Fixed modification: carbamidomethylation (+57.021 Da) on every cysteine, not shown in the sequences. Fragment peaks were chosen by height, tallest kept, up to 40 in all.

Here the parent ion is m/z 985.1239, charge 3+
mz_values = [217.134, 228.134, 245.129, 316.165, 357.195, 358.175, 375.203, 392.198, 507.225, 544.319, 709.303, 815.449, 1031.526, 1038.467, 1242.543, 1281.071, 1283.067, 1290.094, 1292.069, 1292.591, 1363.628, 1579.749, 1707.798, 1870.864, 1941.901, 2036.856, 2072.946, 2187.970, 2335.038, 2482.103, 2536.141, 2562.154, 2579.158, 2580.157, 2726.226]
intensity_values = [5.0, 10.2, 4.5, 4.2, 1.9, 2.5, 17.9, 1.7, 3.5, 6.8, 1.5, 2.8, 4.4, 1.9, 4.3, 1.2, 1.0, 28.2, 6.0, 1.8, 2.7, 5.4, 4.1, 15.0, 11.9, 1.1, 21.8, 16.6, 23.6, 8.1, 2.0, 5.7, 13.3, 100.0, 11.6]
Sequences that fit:
  NLFPFFDMAYQGFATGDTDRDAQAVR: high
Elemental formula: C132H189N35O41S | Monoisotopic mass: 2952.3501 Da | Precursor mass error: -0.1 ppm | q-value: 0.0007 | Organism: Nematostella vectensis | Stretches of unproven order: N1-L2, G12-D17, T18-D19, R20-D21, A22-R26
Interpreted peaks:
217.134,FP-CO internal
228.134,b2
245.129,FP internal
357.195,b3-H2O
358.175,b3-NH3
375.203,b3
392.198,FPF internal
507.225,PFFD internal
544.319,y5
709.303,PFFDMA internal
815.449,y7
1031.526,y9
1281.071,y23-H2O++
1290.094,y23++
1363.628,y24++
1579.749,y15
1707.798,y16
1870.864,y17
1941.901,y18
2072.946,y19
2187.970,y20
2335.038,y21
2482.103,y22
2562.154,y23-NH3
2579.158,y23
2726.226,y24

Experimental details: The sample comes from Nematostella vectensis. Protease: trypsin. The measurements were made on Q Exactive. Multiply charged fragments may be listed at their singly charged m/z, since the data were charge-deconvoluted.